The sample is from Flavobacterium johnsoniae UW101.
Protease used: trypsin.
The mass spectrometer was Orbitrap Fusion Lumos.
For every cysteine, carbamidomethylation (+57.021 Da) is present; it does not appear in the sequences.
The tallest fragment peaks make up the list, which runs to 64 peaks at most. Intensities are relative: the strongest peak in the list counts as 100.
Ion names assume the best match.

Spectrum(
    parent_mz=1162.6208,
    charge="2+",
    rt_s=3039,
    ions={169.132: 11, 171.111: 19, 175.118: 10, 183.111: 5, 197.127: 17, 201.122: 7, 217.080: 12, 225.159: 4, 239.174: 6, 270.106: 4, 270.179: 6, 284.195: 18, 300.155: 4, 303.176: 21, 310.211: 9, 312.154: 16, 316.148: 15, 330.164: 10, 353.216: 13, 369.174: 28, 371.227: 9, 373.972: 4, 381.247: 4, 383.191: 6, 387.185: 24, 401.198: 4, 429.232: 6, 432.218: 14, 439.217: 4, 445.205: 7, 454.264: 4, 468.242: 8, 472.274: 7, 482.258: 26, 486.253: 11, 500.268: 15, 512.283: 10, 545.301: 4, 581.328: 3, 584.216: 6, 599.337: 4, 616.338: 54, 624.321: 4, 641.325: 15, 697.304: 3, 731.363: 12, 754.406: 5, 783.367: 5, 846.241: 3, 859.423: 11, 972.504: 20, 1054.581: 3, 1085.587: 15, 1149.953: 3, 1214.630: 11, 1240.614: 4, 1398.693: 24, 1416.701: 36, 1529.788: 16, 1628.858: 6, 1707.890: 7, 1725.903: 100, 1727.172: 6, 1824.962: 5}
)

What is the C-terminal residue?
That is arginine (R).

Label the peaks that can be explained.
y1 +R (175.118); y2 +Q (303.176); y3 +E (432.218); y4 +I (545.301); y5 +A (616.338); y6 +D (731.363); y7 +Q (859.423); y8 +L (972.504); y9 +I (1085.587); y10 +E (1214.630); y11 +W(+15.99) (1416.701); y12 +I (1529.788); y13 +V (1628.858); y14 +P (1725.903); y15 +V (1824.962); b2 +AV (171.111); b3 +I (284.195); b4 +S (371.227); b5 +E (500.268); b6 +V (599.337); y11-H2O (1398.693); y14-H2O (1707.890); b4-H2O (353.216); b5-H2O (482.258); b6-H2O (581.328); a5 (472.274); int VP-CO (169.132); int IS-H2O (183.111); int VP (197.127); int IS (201.122); int SE (217.080); int DAI (300.155); int PVI (310.211); int ISE-H2O (312.154); int SEV (316.148); int ISE (330.164); int VISE (429.232); int IW(+15.99)E (445.205); int PVIW(+15.99) (512.283); int PVIW(+15.99)E (641.325); int PVIW(+15.99)EI (754.406)

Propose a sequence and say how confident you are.
AVISEVPVIW(+15.99)EILQDAIEQR
P(correct): 90%

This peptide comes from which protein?
GCN5-related N-acetyltransferase (Fjoh_4884, A5FA95), residues 12 to 31.

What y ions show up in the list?
y1, y2, y3, y4, y5, y6, y7, y8, y9, y10, y11, y12, y13, y14 and y15.

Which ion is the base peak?
The peak at m/z 1725.903 is assigned to y14, which represents the last 14 residues (PVIWEILQDAIEQR), charge 1+.

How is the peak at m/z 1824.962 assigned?
The peak at m/z 1824.962 is y15: the last 15 residues (VPVIWEILQDAIEQR), charge 1+.